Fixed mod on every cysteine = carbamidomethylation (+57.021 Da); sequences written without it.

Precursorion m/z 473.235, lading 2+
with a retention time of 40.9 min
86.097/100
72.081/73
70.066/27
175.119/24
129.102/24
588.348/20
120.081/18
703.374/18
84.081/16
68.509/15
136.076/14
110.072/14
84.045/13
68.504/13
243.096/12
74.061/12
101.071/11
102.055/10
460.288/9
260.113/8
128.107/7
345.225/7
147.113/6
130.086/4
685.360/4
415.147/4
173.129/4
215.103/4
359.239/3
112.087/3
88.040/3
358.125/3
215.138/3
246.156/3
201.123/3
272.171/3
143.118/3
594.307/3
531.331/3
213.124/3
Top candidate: [Formyl]-DVDGATLAR (high, 85%)
Modifications: formylation on the N-terminus
Elemental formula: C38H64N12O16
Theoretical neutral mass: 944.4563 Da
Bond coverage: 7 of 8
Ion assignments:
175.119,y1+
246.156,y2+
359.239,y3+
460.288,y4+
531.331,y5+
588.348,y6+
703.374,y7+
243.096,b2+
358.125,b3+
415.147,b4+
685.360,y7-H2O+
215.103,a2+
215.138,internal TL
72.081,imm. V
74.061,imm. T
86.097,imm. L/I
88.040,imm. D
112.087,imm. R-NH3

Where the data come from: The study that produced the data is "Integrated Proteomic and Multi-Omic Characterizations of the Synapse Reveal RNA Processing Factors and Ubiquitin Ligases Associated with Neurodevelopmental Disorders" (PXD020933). Organisms in this study: Homo sapiens and Mus musculus. The sample: material: fetal cortex; time: third trimester; extract: postsynaptic density fraction. Proteolysis was carried out with trypsin. Tandem mass spectra were obtained on Q Exactive by means of HCD fragmentation.